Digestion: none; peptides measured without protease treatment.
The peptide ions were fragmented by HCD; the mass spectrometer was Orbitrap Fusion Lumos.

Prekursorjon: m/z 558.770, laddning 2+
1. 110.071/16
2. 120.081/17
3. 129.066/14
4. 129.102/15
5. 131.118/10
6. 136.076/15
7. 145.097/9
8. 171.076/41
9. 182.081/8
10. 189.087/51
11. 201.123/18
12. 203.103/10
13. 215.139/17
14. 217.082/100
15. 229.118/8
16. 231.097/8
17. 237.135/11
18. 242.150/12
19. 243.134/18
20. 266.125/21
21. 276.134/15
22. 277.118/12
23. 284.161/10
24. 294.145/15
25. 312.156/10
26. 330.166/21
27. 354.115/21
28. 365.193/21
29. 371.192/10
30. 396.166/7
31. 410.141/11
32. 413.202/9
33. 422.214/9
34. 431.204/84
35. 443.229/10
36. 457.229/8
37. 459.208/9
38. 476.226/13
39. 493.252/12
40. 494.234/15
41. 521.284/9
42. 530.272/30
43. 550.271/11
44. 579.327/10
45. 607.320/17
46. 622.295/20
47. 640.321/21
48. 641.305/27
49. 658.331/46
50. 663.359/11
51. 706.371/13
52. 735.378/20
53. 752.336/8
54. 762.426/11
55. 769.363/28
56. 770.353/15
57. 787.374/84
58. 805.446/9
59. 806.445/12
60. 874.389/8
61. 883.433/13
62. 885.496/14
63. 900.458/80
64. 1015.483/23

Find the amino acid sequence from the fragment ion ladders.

The precursor, m/z 558.770 with charge state 2+, has neutral mass 1115.525 Da.

y ladder, starting at 19.018 for water plus a proton, read from the C-terminus:
y2 294.145: +275.127 = a gap that may be F + Q, or K + M(+15.99) (this step gives no order)
y3 431.204: +137.059 = H
y4 530.272: +99.068 = V
y5 658.331: +128.059 = Q
y6 787.374: +129.043 = E
y7 900.458: +113.084 = L/I
y8 1015.483: +115.025 = D
From the last y ion to the whole peptide (MH+): 101.05 = T

Here is the b series, read from the N-terminus and starting from a proton (1.007):
b2 217.082: +216.075 = a gap that may be C + L/I, or D + T, or E + S (this step gives no order)
b3 330.166: +113.084 = L/I
b4 459.208: +129.042 = E

What the steps support is TDLEQVH[275.127 Da]; they leave the rest open. Leu and Ile weigh the same, so both are written L.

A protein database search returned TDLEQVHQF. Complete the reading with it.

275.127 = QF (calculated 275.127)
Calculated mass 1115.525 Da; observed 1115.525 Da.

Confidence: confident, 99%
Peak labels:
| m/z | ion |
|---|---|
| 110.071 | H immonium |
| 120.081 | F immonium |
| 189.087 | a2 |
| 201.123 | int(DL-CO) |
| 215.139 | int(LE-CO) |
| 217.082 | b2 |
| 229.118 | int(DL) |
| 237.135 | int(VH) |
| 243.134 | int(LE) |
| 266.125 | int(HQ) |
| 276.134 | y2-H2O |
| 277.118 | y2-NH3 |
| 294.145 | y2 |
| 312.156 | b3-H2O |
| 330.166 | b3 |
| 365.193 | int(QVH) |
| 371.192 | int(LEQ) |
| 431.204 | y3 |
| 459.208 | b4 |
| 476.226 | b8²⁺ |
| 493.252 | int(QVHQ) |
| 494.234 | int(EQVH) |
| 530.272 | y4 |
| 641.305 | y5-NH3 |
| 658.331 | y5 |
| 769.363 | y6-H2O |
| 770.353 | y6-NH3 |
| 787.374 | y6 |
| 883.433 | y7-NH3 |
| 900.458 | y7 |
| 1015.483 | y8 |